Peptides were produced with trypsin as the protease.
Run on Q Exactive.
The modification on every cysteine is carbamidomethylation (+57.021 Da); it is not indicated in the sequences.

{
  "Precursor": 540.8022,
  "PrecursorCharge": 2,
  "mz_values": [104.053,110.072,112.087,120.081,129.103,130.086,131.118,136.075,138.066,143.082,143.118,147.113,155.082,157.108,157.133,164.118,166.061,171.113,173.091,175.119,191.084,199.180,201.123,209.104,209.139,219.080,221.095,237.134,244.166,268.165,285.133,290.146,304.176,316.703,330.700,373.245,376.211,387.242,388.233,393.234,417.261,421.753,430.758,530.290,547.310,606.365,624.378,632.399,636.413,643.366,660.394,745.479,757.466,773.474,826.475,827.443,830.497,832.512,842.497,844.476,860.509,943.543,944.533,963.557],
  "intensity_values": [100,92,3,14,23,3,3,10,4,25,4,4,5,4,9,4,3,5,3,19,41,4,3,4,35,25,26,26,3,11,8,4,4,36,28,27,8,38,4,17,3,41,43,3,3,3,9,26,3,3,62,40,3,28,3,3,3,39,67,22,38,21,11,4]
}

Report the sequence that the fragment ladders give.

Precursor: m/z 540.8022; charge: 2+; neutral mass: 1079.590 Da.

y series (read from the C-terminus; start 19.018, water plus a proton):
y2 221.095: +202.077 = a gap that could be A + M, or D + S, or T + T
y 844.476: +623.381 = a gap that this step does not resolve
y 943.543: +99.067 = V
MH+ minus the last y ion: 137.05 = H

b series (read from the N-terminus; start 1.007, a proton):
b2 237.134: +236.127 = a gap that could be H + V
b3 393.234: +156.100 = R
b5 547.310: +154.076 = a gap that could be G + P
b6 660.394: +113.084 = L/I
b7 773.474: +113.080 = L/I
b8 860.509: +87.035 = S
Going from the last b ion to the whole peptide (MH+ minus water): 202.08 = a gap that could be A + M, or D + S, or T + T

What the steps support is HVR[gap 154.076]LLS[gap 202.077]; they leave the rest open. Mass does not tell L from I, so L stands for either.

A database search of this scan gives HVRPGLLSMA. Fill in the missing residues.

Gap 154.076 -> PG (154.074)
Gap 202.077 -> MA (202.078)
Its calculated mass is 1079.591 Da, and the precursor gives 1079.590.

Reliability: 99%
Interpreted peaks:
221.095	y2
844.476	y8
943.543	y9
237.134	b2
393.234	b3
547.310	b5
660.394	b6
330.700	b6^2
773.474	b7
387.242	b7^2
860.509	b8
430.758	b8^2
827.443	y8-NH3
376.211	b3-NH3
643.366	b6-NH3
842.497	b8-H2O
421.753	b8-H2O^2
209.139	a2
632.399	a6
745.479	a7
832.512	a8
143.118	internal-GL-CO
155.082	internal-PG
171.113	internal-GL
191.084	internal-SM-CO
201.123	internal-LS
219.080	internal-SM
268.165	internal-PGL
104.053	M immonium
110.072	H immonium
112.087	R-NH3 immonium